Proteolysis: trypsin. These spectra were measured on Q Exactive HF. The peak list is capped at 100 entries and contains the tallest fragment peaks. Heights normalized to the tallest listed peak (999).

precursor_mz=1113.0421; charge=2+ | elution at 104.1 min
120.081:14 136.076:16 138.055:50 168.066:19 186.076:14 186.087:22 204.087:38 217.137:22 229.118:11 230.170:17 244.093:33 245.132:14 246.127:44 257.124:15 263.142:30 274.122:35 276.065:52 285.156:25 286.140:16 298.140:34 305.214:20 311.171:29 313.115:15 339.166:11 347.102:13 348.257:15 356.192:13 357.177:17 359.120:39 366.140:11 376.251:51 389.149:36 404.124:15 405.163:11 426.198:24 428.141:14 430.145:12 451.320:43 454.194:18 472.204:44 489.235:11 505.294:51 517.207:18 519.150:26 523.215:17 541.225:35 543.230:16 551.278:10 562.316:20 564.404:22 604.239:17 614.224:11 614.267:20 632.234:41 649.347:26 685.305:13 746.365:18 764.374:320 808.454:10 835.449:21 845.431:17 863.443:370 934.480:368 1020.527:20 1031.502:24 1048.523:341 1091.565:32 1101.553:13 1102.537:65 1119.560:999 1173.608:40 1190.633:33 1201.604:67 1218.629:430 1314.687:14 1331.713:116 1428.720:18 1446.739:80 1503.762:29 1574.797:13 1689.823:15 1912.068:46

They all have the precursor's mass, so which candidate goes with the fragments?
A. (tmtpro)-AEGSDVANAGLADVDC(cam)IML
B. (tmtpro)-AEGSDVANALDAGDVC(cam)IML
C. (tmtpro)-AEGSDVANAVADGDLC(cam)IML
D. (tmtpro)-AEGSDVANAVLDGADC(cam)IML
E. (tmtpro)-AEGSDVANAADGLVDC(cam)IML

Answer: D ((tmtpro)-AEGSDVANAVLDGADC(cam)IML).

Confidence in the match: secure
Peak labels: {"263.14": "y2", "376.25": "b1", "505.29": "b2", "562.32": "b3", "649.35": "b4", "764.37": "b5", "863.44": "b6", "934.48": "b7", "1048.52": "b8", "1119.56": "b9", "1218.63": "b10", "1331.71": "b11", "1446.74": "b12", "1503.76": "b13", "1574.80": "b14", "1689.82": "b15", "245.13": "y2-H2O", "746.37": "b5-H2O", "845.43": "b6-H2O", "1031.50": "b8-NH3", "1101.55": "b9-H2O", "1102.54": "b9-NH3", "1201.60": "b10-NH3", "1314.69": "b11-NH3", "1428.72": "b12-H2O", "348.26": "a1", "835.45": "a6", "1020.53": "a8", "1091.57": "a9", "1190.63": "a10", "186.09": "AN internal", "229.12": "LD internal", "244.09": "DGA internal", "246.13": "C(cam)I-CO internal", "257.12": "ANA internal", "274.12": "C(cam)I internal", "276.07": "DC(cam) internal", "285.16": "VAN internal", "286.14": "DVA internal", "347.10": "ADC(cam) internal", "356.19": "VANA internal", "357.18": "LDGA internal", "359.12": "DGAD internal", "389.15": "DC(cam)I internal", "404.12": "GADC(cam) internal", "405.16": "C(cam)IM internal", "305.21": "whole tag"}